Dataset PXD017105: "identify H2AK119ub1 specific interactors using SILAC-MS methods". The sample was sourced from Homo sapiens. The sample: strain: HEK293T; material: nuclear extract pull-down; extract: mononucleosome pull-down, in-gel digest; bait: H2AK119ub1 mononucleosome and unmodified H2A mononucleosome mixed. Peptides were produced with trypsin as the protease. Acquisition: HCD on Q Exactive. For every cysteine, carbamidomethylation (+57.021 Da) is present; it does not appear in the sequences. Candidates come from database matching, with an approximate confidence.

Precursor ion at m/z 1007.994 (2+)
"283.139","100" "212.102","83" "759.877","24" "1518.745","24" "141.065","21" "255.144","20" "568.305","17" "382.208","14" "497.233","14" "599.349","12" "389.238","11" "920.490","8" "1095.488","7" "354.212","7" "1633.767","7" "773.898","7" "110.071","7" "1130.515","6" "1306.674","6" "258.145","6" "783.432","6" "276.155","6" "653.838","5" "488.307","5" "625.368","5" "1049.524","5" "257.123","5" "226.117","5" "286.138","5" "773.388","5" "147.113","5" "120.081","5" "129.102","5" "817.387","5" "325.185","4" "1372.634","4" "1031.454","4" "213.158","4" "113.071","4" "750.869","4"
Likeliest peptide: (+26)-GGAAVDPDSGLEHSAHVLEK
Confidence in the match: 0.90
Other candidates: none
Calculated mass: 2013.9756 Da
Bond coverage: 14 of 19
Taxon: Homo sapiens
Peak labels: 283.139 b4, 212.102 b3, 759.877 y14++, 1518.745 y14, 141.065 b2, 255.144 a4, 382.208 b5, 497.233 b6, 389.238 y3, 920.490 y8, 1095.488 b12, 354.212 a5, 1633.767 y15, 110.071 immonium H, 1306.674 y12, 258.145 y2-H2O, 783.432 y7, 276.155 y2, 653.838 y12++, 488.307 y4, 625.368 y5, 1049.524 y9, 286.138 int AVD, 147.113 y1, 129.102 y1-H2O, 817.387 y15++, 213.158 int VL, 113.071 a2, 750.869 y14-H2O++